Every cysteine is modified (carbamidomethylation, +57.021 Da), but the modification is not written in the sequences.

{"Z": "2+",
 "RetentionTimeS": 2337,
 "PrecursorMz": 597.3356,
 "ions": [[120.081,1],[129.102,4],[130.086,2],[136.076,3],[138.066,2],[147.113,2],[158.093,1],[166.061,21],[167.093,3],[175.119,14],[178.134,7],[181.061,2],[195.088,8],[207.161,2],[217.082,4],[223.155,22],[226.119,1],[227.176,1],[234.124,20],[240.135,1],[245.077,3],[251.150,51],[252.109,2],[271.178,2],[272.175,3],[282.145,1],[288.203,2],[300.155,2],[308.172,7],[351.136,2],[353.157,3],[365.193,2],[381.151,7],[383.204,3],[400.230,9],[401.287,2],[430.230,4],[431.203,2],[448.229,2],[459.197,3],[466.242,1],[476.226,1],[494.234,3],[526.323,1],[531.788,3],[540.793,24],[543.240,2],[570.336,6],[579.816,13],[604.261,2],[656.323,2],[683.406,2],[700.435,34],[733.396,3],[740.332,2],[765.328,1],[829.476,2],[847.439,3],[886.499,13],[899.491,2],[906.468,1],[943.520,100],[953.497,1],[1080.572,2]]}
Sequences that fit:
1) LHGGEPTTIIR, 99%
Mods: none; Formula: C52H88N16O16; Mass error: +0.2 ppm; Share of listed intensity explained: 69%; Protein match: Nidogen-1 (NID1, P14543); Protein positions: 1007-1017; Taxon: Homo sapiens
Ion assignments: 175.119 (y1); 288.203 (y2); 401.287 (y3); 700.435 (y6); 829.476 (y7); 886.499 (y8); 943.520 (y9); 1080.572 (y10); 540.793 (y10^2); 251.150 (b2); 308.172 (b3); 365.193 (b4); 494.234 (b5); 906.468 (b9); 158.093 (y1-NH3); 271.178 (y2-NH3); 683.406 (y6-NH3); 531.788 (y10-H2O^2); 476.226 (b5-H2O); 223.155 (a2); 466.242 (a5); 167.093 (internal-HG-CO); 195.088 (internal-HG); 227.176 (internal-II); 252.109 (internal-HGG); 282.145 (internal-PTT-H2O); 300.155 (internal-PTT); 381.151 (internal-HGGE); 526.323 (internal-PTTII)

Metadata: The sample under study is from Homo sapiens. Conditions of this sample: clinical group: histologically normal; time: fetal; material: placenta; extract: basic reversed-phase peptide fractionation; method: basic reversed-phase fractionation, LTQ Orbitrap Elite; fraction: 07. Fragmentation was done with HCD.